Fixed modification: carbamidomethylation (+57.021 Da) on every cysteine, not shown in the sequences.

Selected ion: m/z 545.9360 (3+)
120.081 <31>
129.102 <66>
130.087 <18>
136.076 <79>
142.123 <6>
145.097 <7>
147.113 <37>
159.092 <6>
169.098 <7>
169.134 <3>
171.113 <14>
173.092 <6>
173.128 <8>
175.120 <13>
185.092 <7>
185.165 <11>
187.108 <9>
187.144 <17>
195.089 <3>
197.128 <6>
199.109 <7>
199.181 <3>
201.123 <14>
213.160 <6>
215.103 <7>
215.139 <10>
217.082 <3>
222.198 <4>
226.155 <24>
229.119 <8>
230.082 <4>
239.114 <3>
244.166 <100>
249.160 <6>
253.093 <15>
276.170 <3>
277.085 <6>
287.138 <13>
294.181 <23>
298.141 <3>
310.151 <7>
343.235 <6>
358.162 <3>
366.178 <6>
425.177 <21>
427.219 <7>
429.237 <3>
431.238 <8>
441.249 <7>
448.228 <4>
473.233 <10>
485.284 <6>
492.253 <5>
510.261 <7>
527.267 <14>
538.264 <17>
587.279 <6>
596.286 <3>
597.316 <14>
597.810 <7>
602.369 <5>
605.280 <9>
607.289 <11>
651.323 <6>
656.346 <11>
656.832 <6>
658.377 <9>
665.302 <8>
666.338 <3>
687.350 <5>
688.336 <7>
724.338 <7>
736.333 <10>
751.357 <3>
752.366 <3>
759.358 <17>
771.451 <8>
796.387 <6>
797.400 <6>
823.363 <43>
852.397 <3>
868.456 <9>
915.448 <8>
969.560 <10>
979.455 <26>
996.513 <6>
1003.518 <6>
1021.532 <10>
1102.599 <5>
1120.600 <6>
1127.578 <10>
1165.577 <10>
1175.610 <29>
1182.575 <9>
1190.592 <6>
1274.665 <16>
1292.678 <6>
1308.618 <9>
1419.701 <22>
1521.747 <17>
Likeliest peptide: VDIVEEVQHNPNDK
Reliability: 0.90
Modified residues: none
Error: -2.3 ppm
Protein's organism: Sordaria macrospora
Precursor neutral mass: 1634.786 Da
Peptide ends: one end was not made by the enzyme
Residues whose order the peaks leave open: V1-D2, E5-V7, P11-D13
Ion assignments:
* 129.102 = y1-H2O
* 130.087 = y1-NH3
* 147.113 = y1
* 187.108 = a2
* 215.103 = b2
* 473.233 = y4
* 587.279 = y5
* 605.280 = y10²⁺
* 724.338 = y6
* 852.397 = y7
* 1308.618 = y11

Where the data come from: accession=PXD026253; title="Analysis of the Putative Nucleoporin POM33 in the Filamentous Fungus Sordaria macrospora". The sample comes from Sordaria macrospora. Experimental condition: material: mycelium; medium: biomalt maize medium (BMM), liquid; time: 3 days growth; extract: anti-TagRFP-T pulldown, in-gel tryptic digest. The digesting enzyme was trypsin. Spectra from Q Exactive HF. Processing: isotope clusters collapsed and converted to charge 1; other peaks left as measured.